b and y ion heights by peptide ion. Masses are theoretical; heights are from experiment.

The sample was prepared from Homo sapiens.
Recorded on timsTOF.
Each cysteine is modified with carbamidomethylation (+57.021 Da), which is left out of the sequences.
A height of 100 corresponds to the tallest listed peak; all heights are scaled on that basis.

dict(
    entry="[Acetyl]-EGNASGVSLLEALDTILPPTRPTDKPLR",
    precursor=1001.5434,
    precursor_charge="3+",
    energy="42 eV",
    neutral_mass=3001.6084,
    peakList=[(385.2558, 38, "y(3)"), (513.3508, 100, "y(4)"), (639.3699, 80, "y(11)^2+"), (695.9119, 42, "y(12)^2+"), (802.9778, 45, "y(14)^2+"), (826.4781, 8, "y(7)"), (917.0333, 39, "y(16)^2+"), (952.5518, 58, "y(17)^2+"), (1073.6151, 51, "y(19)^2+"), (1130.1572, 62, "y(20)^2+"), (1173.6732, 71, "y(21)^2+"), (1223.2074, 35, "y(22)^2+"), (1251.7181, 89, "y(23)^2+"), (1295.2341, 59, "y(24)^2+"), (1309.6873, 45, "b(25)^2+")]
)

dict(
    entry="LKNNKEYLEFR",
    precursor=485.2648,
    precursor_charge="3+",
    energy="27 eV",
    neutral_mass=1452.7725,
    peakList=[(322.1874, 90, "y(2)"), (356.2292, 57, "b(3)"), (428.7136, 42, "y(6)^2+"), (445.7402, 61, "b(7)^2+"), (451.2299, 40, "y(3)"), (492.7611, 70, "y(7)^2+"), (549.7825, 49, "y(8)^2+"), (564.3140, 37, "y(4)"), (598.3671, 67, "b(5)"), (606.8040, 50, "y(9)^2+"), (670.8515, 6, "y(10)^2+"), (727.3774, 100, "y(5)"), (856.4199, 79, "y(6)"), (984.5149, 38, "y(7)"), (1098.5579, 53, "y(8)"), (1212.6007, 21, "y(9)")]
)

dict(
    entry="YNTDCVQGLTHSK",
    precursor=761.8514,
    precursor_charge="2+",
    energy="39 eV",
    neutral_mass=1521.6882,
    peakList=[(278.1135, 45, "b(2)"), (371.2037, 92, "y(3)"), (472.2514, 100, "y(4)"), (642.3569, 56, "y(6)"), (753.2872, 61, "b(6)"), (770.4155, 46, "y(7)"), (869.4839, 40, "y(8)"), (1029.5146, 32, "y(9)"), (1144.5415, 33, "y(10)"), (1245.5892, 56, "y(11)")]
)

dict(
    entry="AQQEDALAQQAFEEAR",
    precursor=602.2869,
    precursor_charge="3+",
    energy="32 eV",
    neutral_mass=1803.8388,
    peakList=[(200.1030, 81, "b(2)"), (375.1987, 97, "y(3)"), (425.7063, 72, "y(7)^2+"), (504.2412, 58, "y(4)"), (572.2311, 26, "b(5)"), (643.2682, 55, "b(6)"), (651.3097, 80, "y(5)"), (722.3468, 57, "y(6)"), (739.3495, 41, "y(13)^2+"), (756.3522, 100, "b(7)"), (803.3788, 34, "y(14)^2+"), (827.3894, 41, "b(8)"), (850.4053, 94, "y(7)"), (978.4639, 59, "y(8)"), (1049.5011, 21, "y(9)"), (1477.6918, 8, "y(13)")]
)

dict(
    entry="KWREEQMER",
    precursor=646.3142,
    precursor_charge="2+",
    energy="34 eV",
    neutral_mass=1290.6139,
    peakList=[(563.2606, 22, "y(4)"), (692.3032, 41, "y(5)"), (729.3679, 71, "b(5)"), (821.3458, 55, "y(6)"), (857.4265, 83, "b(6)"), (977.4469, 91, "y(7)"), (988.4669, 9, "b(7)"), (1117.5095, 100, "b(8)")]
)

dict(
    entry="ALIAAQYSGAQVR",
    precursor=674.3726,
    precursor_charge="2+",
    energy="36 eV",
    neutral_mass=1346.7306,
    peakList=[(185.1284, 2, "b(2)"), (274.1874, 2, "y(2)"), (298.2125, 19, "b(3)"), (369.2496, 18, "b(4)"), (402.2459, 9, "y(3)"), (440.2867, 19, "b(5)"), (473.2831, 8, "y(4)"), (530.3045, 23, "y(5)"), (568.3453, 14, "b(6)"), (617.3365, 58, "y(6)"), (731.4086, 6, "b(7)"), (780.3999, 100, "y(7)"), (818.4407, 1, "b(8)"), (875.4622, 3, "b(9)"), (908.4584, 61, "y(8)"), (946.4993, 1, "b(10)"), (979.4955, 58, "y(9)"), (1050.5327, 54, "y(10)"), (1163.6167, 8, "y(11)"), (1173.6262, 1, "b(12)")]
)

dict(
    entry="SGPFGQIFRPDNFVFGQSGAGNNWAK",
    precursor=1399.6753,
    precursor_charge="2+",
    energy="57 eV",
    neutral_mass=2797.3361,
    peakList=[(404.2292, 100, "y(3)"), (689.3365, 64, "y(6)"), (817.3951, 40, "y(8)"), (834.4145, 58, "b(8)"), (904.4272, 24, "y(9)"), (1202.5953, 50, "b(11)")]
)

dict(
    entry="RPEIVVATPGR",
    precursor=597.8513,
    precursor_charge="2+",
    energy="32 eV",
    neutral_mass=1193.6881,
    peakList=[(232.1404, 91, "y(2)"), (254.1611, 51, "b(2)"), (329.1932, 70, "y(3)"), (595.3562, 50, "b(5)"), (600.3464, 25, "y(6)"), (694.4246, 57, "b(6)"), (699.4148, 55, "y(7)"), (765.4617, 100, "b(7)"), (812.4988, 55, "y(8)"), (866.5094, 64, "b(8)"), (941.5414, 55, "y(9)"), (1020.5837, 83, "b(10)"), (1038.5942, 77, "y(10)")]
)

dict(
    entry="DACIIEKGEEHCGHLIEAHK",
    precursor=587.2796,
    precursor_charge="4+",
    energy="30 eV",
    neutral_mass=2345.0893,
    peakList=[(284.1717, 27, "y(2)"), (299.1714, 58, "y(5)^2+"), (347.1020, 88, "b(3)"), (355.2088, 53, "y(3)"), (424.2429, 58, "y(7)^2+"), (444.2182, 68, "b(8)^2+"), (460.1860, 44, "b(4)"), (484.2514, 40, "y(4)"), (532.7689, 63, "y(9)^2+"), (573.2608, 43, "b(10)^2+"), (573.2701, 33, "b(5)"), (597.3355, 69, "y(5)"), (601.2984, 41, "y(10)^2+"), (665.8197, 89, "y(11)^2+"), (702.3127, 21, "b(6)"), (710.4196, 75, "y(6)"), (721.8056, 49, "b(12)^2+"), (730.3410, 73, "y(12)^2+"), (758.8517, 41, "y(13)^2+"), (818.8458, 64, "b(14)^2+"), (822.8992, 100, "y(14)^2+"), (830.4077, 12, "b(7)"), (847.4785, 72, "y(7)"), (875.3878, 51, "b(15)^2+"), (887.4205, 75, "y(15)^2+"), (887.4291, 31, "b(8)"), (904.4999, 60, "y(8)"), (943.9625, 66, "y(16)^2+"), (996.4511, 40, "b(17)^2+"), (1000.5046, 44, "y(17)^2+"), (1016.4717, 14, "b(9)"), (1064.5305, 36, "y(9)"), (1201.5895, 54, "y(10)")]
)

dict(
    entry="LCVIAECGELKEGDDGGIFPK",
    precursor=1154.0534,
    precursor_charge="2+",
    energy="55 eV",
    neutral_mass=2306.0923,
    peakList=[(274.1220, 97, "b(2)"), (373.1904, 61, "b(3)"), (561.3395, 25, "y(5)"), (618.3610, 23, "y(6)"), (686.3542, 58, "b(6)"), (733.3879, 100, "y(7)"), (903.4063, 79, "b(8)"), (905.4363, 12, "y(9)"), (1032.4489, 47, "b(9)"), (1145.5330, 83, "b(10)"), (1461.7220, 57, "y(14)")]
)

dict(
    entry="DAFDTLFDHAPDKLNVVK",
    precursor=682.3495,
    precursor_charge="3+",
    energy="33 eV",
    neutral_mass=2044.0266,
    peakList=[(449.1667, 35, "b(4)"), (492.2979, 45, "y(9)^2+"), (560.8273, 48, "y(10)^2+"), (572.3766, 29, "y(5)"), (618.3408, 38, "y(11)^2+"), (663.2985, 7, "b(6)"), (700.4716, 12, "y(6)"), (748.4170, 54, "y(13)^2+"), (798.9409, 58, "y(14)^2+"), (856.4543, 100, "y(15)^2+"), (912.5513, 22, "y(8)"), (929.9885, 58, "y(16)^2+"), (965.5071, 42, "y(17)^2+"), (983.5884, 38, "y(9)"), (1235.6743, 23, "y(11)")]
)

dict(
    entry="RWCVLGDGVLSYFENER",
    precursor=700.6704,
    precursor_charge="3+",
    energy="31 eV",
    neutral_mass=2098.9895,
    peakList=[(522.2582, 91, "b(9)^2+"), (547.2471, 9, "y(4)"), (694.3155, 98, "y(5)"), (715.3708, 67, "b(5)"), (777.3821, 55, "b(13)^2+"), (857.3788, 59, "y(6)"), (887.4193, 9, "b(7)"), (944.4108, 50, "y(7)"), (944.4407, 86, "b(8)"), (1043.5092, 100, "b(9)"), (1057.4949, 45, "y(8)")]
)

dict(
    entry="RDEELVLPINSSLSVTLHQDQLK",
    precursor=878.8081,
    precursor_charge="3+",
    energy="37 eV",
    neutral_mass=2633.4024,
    peakList=[(441.2456, 43, "y(7)^2+"), (541.3036, 100, "y(9)^2+"), (631.3409, 62, "y(5)"), (742.3730, 58, "b(6)"), (855.4570, 51, "b(7)"), (982.5316, 23, "y(8)"), (1065.5939, 45, "b(9)"), (1124.0845, 38, "b(20)^2+")]
)

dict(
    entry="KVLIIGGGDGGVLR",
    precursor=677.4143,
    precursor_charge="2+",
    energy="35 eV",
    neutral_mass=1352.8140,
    peakList=[(288.2030, 50, "y(2)"), (341.2547, 84, "b(3)"), (454.3388, 59, "b(4)"), (501.3144, 71, "y(5)"), (567.4229, 43, "b(5)"), (624.4443, 21, "b(6)"), (673.3628, 59, "y(7)"), (681.4658, 66, "b(7)"), (730.3842, 75, "y(8)"), (787.4057, 97, "y(9)"), (900.4897, 100, "y(10)"), (1013.5738, 62, "y(11)"), (1126.6578, 19, "y(12)"), (1179.7096, 48, "b(13)"), (1225.7263, 29, "y(13)")]
)